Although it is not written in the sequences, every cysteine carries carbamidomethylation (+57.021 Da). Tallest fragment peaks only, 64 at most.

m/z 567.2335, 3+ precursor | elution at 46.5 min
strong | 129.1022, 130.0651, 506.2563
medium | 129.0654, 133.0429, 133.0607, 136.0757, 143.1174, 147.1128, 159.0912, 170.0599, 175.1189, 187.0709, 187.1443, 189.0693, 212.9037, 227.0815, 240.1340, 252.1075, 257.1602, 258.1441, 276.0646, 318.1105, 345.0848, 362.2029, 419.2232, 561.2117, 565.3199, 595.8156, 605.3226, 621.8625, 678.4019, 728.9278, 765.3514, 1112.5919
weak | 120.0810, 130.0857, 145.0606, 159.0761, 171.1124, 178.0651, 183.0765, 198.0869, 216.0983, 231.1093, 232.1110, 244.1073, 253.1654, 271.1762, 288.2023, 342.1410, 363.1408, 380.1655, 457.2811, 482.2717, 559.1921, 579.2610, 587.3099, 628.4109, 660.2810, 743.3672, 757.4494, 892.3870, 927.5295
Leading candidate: MGEWGVDCCVSGSQK
Probability correct: 99%
Modifications: only the fixed ones | Elemental formula: C68H106N20O25S3 | Precursor error: -0.8 ppm | Share of listed intensity explained: 38% | Precursor neutral mass: 1698.679 Da | Residues whose order the peaks leave open: M1-G2, W4-G5, D7-C8, S13-Q14
Fragment matches: y1-H2O+ = 129.10, y1-NH3+ = 130.09, C(cam) immonium = 133.04, y1+ = 147.11, W immonium = 159.09, b2+ = 189.07, y2-H2O+ = 257.16, y2-NH3+ = 258.14, b3+ = 318.11, y3+ = 362.20, y4+ = 419.22, y5+ = 506.26, b5+ = 561.21, y6-H2O+ = 587.31, y6+ = 605.32, b6+ = 660.28, y7+ = 765.35

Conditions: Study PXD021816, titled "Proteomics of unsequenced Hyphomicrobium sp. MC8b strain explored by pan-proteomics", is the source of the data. The sample material stems from Hyphomicrobium sp. MC8b. Sample conditions: strain: MC8b; material: cells; medium: mineral minimal medium; time: exponential phase; genome: PRJEB40967. Enzyme: trypsin. Instrument: Q Exactive HF.